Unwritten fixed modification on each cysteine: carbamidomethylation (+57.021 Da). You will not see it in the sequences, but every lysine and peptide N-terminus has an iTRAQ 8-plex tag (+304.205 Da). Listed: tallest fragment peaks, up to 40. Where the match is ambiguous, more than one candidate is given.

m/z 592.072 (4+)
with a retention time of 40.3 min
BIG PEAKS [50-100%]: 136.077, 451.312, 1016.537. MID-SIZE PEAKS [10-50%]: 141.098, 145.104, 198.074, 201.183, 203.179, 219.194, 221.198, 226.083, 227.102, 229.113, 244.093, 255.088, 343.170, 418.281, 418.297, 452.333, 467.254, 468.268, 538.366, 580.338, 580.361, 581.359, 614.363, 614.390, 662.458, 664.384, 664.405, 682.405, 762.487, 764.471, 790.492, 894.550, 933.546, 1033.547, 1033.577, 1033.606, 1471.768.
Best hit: LYTVLVENLPEDHSK
Match probability: 90%
Mods: only the fixed ones
Explained intensity: 37%
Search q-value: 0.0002
Neutral mass: 2364.259 Da
Residues the ladder does not order: V4-L5, V6-L9, P10-S14
Fragment assignments: 1016.54 (y6); 451.31 (y1); 136.08 (Y immonium); 581.36 (b2); 418.30 (b1); 682.41 (b3); 664.41 (b3-H2O); 894.55 (b5); 1471.77 (y10)

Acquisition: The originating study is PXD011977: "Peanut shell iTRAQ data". The sample derives from Arachis hypogaea. Recorded for this sample: run type: fraction series; material: shell; extract: high-pH reversed-phase peptide fraction; itraq channels: mixed treatment conditions. Peptides were generated by digestion with trypsin. For these measurements the instrument was TripleTOF 5600.